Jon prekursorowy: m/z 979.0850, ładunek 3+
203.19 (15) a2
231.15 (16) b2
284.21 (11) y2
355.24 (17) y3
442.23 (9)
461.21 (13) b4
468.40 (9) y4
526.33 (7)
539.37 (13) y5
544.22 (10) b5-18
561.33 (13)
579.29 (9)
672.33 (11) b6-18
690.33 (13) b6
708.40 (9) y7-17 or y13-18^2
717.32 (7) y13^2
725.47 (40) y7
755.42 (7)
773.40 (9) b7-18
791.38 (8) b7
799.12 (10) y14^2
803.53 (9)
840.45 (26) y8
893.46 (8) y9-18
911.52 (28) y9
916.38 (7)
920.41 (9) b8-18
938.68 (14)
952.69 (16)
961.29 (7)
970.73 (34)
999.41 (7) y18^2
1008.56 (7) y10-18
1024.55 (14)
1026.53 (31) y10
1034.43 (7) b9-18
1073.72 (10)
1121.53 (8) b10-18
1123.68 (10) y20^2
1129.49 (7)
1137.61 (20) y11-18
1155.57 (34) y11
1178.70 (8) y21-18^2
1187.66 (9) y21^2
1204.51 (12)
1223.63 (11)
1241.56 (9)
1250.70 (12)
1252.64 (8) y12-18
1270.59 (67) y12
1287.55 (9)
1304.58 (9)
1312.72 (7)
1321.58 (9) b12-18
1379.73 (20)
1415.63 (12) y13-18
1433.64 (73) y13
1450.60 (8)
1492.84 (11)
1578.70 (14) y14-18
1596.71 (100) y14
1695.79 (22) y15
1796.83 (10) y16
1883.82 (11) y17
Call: TEDDTQTFNSTVYYDEDADGEAIAHK
Chance of being right: 99%
Modifications: none
Molecular formula: C124H179N31O52
Calculated monoisotopic mass: 2934.2315 Da
Mass error: +0.6 ppm
Cleavages seen: 21 of 25
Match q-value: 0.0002
Neutral mass: 2934.233 Da
Stretches of unproven order: T1-E2, G20-E21, H25-K26

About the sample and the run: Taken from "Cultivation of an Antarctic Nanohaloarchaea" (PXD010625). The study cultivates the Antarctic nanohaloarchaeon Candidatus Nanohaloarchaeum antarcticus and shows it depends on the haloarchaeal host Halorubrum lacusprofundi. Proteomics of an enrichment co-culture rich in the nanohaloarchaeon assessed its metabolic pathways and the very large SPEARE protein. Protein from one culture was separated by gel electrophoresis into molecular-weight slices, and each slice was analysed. Protein cleavage by trypsin. Spectra from Orbitrap Fusion Lumos. Low-resolution MS/MS; allow 0.5 m/z on fragment masses.